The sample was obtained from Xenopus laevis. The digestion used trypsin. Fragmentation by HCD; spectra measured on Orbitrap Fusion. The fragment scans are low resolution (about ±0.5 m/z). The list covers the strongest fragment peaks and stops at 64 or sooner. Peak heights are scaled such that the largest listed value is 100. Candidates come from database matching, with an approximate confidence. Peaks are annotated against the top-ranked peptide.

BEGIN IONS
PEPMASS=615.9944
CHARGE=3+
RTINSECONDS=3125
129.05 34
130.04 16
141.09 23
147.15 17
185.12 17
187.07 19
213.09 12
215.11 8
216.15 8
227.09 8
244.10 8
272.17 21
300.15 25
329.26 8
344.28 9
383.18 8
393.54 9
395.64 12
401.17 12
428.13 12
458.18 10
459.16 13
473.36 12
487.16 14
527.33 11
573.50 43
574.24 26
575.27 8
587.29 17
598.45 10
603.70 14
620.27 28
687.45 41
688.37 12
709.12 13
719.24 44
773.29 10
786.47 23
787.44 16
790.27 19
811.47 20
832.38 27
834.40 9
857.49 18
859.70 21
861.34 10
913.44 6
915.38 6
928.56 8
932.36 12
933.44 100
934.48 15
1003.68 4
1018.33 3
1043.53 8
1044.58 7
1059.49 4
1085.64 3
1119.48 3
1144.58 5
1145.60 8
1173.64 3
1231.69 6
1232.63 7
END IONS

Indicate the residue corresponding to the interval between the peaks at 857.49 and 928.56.
Spacing 71.07 -> alanine (A), residue mass 71.04.

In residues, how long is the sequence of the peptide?
19 residues.

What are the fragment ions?
147.15 -> y1; 459.16 -> y4; 574.24 -> y5; 687.45 -> y6; 344.28 -> y6^2; 786.47 -> y7; 857.49 -> y8; 928.56 -> y9; 1043.53 -> y10; 1144.58 -> y11; 1231.69 -> y12; 709.12 -> y14^2; 859.70 -> y17^2; 129.05 -> b2; 587.29 -> a7; 575.27 -> y5 isotope; 688.37 -> y6 isotope

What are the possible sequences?
- GAPGFNASTDAAVLDKAIK (prob. 99%)

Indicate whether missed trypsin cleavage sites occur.
The count is 1, after K16.